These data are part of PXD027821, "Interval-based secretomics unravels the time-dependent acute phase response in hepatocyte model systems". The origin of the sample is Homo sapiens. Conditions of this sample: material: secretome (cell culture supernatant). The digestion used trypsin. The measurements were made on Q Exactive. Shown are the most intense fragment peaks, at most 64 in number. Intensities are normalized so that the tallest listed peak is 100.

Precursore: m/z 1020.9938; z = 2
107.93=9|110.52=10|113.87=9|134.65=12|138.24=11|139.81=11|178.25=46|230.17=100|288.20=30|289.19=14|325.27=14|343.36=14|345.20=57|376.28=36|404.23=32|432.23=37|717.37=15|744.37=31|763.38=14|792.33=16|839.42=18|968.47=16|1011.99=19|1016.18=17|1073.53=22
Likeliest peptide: [TMT6plex]-DSPQSLTDESC[Carbamidomethyl]SEK[TMT6plex]
Conf.: very likely, 90%
Competing matches: nothing close
PTMs: a TMT 6/10/11-plex tag on the N-terminus, carbamidomethylation on C11 and a TMT 6/10/11-plex tag on K14
Monoisotopic mass: 2039.9723 Da
Precursor error: +0.4 ppm
Share of listed intensity explained: 61%
Measured neutral mass: 2039.973 Da
Residues the ladder does not order: P3-S5, L6-D8, S10-E13
Explained peaks:
m/z 376.28: y1
m/z 839.42: y5
m/z 968.47: y6
m/z 345.20: b1
m/z 432.23: b2
m/z 744.37: b5
m/z 1073.53: b8
m/z 404.23: a2
m/z 1011.99: precursor-18^2+
m/z 230.17: whole tag